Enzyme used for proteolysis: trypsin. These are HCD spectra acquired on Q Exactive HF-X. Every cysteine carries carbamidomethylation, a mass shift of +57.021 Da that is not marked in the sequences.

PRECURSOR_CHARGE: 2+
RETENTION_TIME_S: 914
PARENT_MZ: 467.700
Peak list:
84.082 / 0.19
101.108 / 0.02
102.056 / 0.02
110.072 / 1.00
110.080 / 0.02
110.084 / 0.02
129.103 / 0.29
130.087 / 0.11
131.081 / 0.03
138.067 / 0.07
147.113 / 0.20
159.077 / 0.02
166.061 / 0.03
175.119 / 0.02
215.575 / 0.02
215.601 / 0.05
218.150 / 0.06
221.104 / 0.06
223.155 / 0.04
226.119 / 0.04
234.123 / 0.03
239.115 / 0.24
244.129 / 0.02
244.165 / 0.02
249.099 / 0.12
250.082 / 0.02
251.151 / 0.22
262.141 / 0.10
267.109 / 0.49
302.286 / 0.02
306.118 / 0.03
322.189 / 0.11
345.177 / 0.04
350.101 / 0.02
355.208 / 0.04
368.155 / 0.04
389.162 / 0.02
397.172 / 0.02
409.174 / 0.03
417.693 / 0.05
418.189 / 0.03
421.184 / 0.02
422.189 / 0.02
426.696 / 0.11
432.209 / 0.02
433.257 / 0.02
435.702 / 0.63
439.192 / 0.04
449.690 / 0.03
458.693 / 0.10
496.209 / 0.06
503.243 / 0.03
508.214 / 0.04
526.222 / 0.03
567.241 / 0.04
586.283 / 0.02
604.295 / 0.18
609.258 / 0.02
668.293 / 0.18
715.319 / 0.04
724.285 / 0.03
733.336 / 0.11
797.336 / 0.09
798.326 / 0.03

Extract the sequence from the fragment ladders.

With a charge of 2+, the precursor at m/z 467.700 amounts to 933.385 Da as a neutral molecule.

The y ladder begins at 19.018 (water plus a proton) and is read from the C-terminus:
y1 147.113: +128.095 = K
y2 262.141: +115.028 = D
y3 409.174: +147.033 = M(+15.99)
y4 496.209: +87.035 = S
y5 567.241: +71.032 = A
y6 668.293: +101.052 = T
y7 797.336: +129.043 = E
Last y ion to whole peptide (MH+): 137.06 = H

We read the b series from the N-terminus, starting from a proton (1.007):
b2 267.109: +266.102 = a gap that may be E + H (this step gives no order)
b3 368.155: +101.046 = T
b4 439.192: +71.037 = A
b5 526.222: +87.030 = S
Final b -> MH+ less water: 390.16 = residues left unassigned

Result: HETASM[Oxidation]DK, 933.386 Da (calculated).

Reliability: confident, 99%
Identified fragments: imm. H at 110.07; parent-CH4SO++ at 435.70; b2 at 267.11; y1-H2O at 129.10; a2 at 239.12; y1 at 147.11; imm. K-NH3 at 84.08; y6 at 668.29; y6-CH4SO at 604.30; b2-H2O at 249.10; y1-NH3 at 130.09; y7-CH4SO at 733.34; y2 at 262.14; parent-H2O++ at 458.69; y7 at 797.34; y4 at 496.21; b4 at 439.19; y5 at 567.24; b3 at 368.16; b5-H2O at 508.21; y3-CH4SO at 345.18; b7-CH4SO at 724.29; b5 at 526.22; y5-CH4SO at 503.24; internal AS-CO at 131.08; y3 at 409.17; internal SM[Oxidation]D at 350.10; imm. E at 102.06; y2-H2O at 244.13; internal AS at 159.08; imm. K at 101.11; y4-CH4SO at 432.21; b4-H2O at 421.18